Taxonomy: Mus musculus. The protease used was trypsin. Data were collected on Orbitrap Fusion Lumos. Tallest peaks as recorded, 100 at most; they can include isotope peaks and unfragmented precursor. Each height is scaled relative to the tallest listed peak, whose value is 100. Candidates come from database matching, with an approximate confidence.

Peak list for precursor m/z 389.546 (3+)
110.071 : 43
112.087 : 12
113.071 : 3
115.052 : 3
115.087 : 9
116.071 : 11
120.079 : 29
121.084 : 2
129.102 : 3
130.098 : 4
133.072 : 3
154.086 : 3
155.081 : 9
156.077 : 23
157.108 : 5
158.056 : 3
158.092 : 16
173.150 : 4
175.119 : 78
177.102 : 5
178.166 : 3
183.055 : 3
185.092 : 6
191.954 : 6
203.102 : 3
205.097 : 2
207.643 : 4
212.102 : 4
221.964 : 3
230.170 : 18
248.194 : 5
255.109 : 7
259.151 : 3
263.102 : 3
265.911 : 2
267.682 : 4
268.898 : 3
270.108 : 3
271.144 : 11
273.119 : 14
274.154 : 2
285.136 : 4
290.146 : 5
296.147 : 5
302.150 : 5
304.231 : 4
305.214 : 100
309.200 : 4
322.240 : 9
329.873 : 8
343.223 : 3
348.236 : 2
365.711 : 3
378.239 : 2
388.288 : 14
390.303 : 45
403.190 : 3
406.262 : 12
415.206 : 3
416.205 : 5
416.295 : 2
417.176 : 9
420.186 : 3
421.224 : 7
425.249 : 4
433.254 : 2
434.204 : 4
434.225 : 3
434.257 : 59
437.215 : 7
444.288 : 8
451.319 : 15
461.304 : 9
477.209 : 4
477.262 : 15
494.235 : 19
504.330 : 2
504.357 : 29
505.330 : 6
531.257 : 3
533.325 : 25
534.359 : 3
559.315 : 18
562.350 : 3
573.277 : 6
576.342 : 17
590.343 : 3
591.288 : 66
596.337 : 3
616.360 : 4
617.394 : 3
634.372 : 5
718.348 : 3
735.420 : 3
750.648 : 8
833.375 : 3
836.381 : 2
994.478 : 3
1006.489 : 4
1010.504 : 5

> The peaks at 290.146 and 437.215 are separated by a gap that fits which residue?
The gap comes to 147.069. The residue that fits is phenylalanine (F), residue mass 147.068.

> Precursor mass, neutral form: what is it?
Multiplying (m/z − 1.00728) by 3 gives a neutral mass of 1165.616 Da.

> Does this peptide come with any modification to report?
Yes. To report: a TMTpro tag on the N-terminus.

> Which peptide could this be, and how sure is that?
(tmtpro)-RDPGFDR, 98%

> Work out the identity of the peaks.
{"175.119": "y1", "290.146": "y2", "437.215": "y3", "494.235": "y4", "591.288": "y5", "296.147": "y5^2", "576.342": "b2", "365.711": "b4^2", "157.108": "y1-H2O", "158.092": "y1-NH3", "273.119": "y2-NH3", "420.186": "y3-NH3", "477.209": "y4-NH3", "573.277": "y5-H2O", "559.315": "b2-NH3", "270.108": "internal DPG", "302.150": "internal PGF", "417.176": "internal DPGF", "112.087": "R-NH3 immonium", "120.079": "F immonium", "305.214": "whole tag", "121.084": "F immonium 13C"}